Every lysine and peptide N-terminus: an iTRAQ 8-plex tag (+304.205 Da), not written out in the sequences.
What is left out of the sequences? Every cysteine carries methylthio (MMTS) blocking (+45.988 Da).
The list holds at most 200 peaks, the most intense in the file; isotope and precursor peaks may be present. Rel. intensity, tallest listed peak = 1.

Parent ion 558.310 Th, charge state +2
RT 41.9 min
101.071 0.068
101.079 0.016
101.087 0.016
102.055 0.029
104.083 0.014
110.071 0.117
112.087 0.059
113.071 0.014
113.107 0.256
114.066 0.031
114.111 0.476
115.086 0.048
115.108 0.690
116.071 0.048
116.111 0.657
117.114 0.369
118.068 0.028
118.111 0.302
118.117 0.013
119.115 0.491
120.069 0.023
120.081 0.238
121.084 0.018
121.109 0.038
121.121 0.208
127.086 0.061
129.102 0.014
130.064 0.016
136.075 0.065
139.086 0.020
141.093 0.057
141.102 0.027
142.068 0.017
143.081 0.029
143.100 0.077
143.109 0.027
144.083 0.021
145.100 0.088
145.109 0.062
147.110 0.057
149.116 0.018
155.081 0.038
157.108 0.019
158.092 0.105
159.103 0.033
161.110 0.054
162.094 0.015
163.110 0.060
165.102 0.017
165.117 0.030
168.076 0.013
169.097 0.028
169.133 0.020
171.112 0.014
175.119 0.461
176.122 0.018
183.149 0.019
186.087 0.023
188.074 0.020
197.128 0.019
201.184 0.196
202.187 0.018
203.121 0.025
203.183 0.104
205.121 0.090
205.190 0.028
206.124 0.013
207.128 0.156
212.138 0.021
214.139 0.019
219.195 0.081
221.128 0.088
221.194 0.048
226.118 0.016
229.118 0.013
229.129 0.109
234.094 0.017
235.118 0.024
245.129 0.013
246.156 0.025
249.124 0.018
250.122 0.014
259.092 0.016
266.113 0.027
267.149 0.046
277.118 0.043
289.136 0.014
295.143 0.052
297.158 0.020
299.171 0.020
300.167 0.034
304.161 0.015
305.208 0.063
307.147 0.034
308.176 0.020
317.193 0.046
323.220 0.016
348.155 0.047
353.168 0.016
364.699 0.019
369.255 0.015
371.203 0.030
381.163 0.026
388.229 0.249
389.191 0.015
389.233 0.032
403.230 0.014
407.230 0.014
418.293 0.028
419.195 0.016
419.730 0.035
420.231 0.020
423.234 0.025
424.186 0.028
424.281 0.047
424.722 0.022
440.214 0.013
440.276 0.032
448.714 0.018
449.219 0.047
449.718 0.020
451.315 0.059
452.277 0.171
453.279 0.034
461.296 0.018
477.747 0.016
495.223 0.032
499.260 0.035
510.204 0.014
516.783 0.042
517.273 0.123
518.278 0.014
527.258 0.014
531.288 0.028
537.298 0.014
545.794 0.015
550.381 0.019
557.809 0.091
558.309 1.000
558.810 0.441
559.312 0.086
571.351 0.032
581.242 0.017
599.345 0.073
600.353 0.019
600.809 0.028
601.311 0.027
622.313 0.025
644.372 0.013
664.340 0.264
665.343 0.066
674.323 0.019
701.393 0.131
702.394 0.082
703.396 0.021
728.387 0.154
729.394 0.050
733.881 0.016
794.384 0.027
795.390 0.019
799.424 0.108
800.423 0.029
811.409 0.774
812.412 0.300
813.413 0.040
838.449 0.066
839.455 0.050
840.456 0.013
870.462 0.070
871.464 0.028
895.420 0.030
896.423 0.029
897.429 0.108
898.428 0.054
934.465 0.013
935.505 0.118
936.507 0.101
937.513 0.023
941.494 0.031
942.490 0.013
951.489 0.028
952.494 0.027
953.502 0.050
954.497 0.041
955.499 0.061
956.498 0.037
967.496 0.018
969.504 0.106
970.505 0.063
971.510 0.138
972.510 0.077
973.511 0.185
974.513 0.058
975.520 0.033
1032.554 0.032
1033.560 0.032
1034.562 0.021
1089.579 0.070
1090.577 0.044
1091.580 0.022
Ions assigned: 175.119 = y1 | 246.156 = y2 | 317.193 = y3 | 388.229 = y4 | 517.273 = y5 | 664.340 = y6 | 452.277 = b1 | 599.345 = b2 | 728.387 = b3 | 799.424 = b4 | 870.462 = b5 | 941.494 = b6 | 157.108 = y1-H2O | 158.092 = y1-NH3 | 229.129 = y2-NH3 | 300.167 = y3-NH3 | 371.203 = y4-NH3 | 499.260 = y5-H2O | 424.281 = a1 | 571.351 = a2 | 558.309 = precursor²⁺ | 348.155 = internal FEA | 102.055 = imm. E | 112.087 = imm. R-NH3 | 113.107 = reporter | 114.111 = reporter | 115.108 = reporter | 116.111 = reporter | 117.114 = reporter | 118.111 = reporter | 118.117 = reporter | 119.115 = reporter | 121.109 = reporter | 121.121 = reporter | 176.122 = y1 13C | 389.233 = y4 13C | 453.279 = b1 13C | 518.278 = y5 13C | 558.810 = precursor²⁺ 13C | 559.312 = precursor²⁺ 13C2 | 600.353 = b2 13C | 665.343 = y6 13C | 729.394 = b3 13C | 800.423 = b4 13C | 871.464 = b5 13C | 942.490 = b6 13C
What it could be:
1) FFEAAAR (firm, 99%)
Elemental formula: C45[13C]7H78N13[15N]O13; Intensity explained: 52%; Backbone bonds with an ion: 6 of 6; Neutral mass: 1114.605 Da; Order not fixed by the main ion series: none

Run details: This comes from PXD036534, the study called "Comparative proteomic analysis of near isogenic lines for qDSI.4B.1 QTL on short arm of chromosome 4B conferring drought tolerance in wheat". Source organism: Triticum aestivum. Recorded for this sample: strain: near-isogenic line pair qDSI.4B.1-8; material: flag leaf; time: 7 days after anthesis; fraction: 8. The peptides come from proteins digested with trypsin. The mass spectrometer used for acquisition was Q Exactive HF.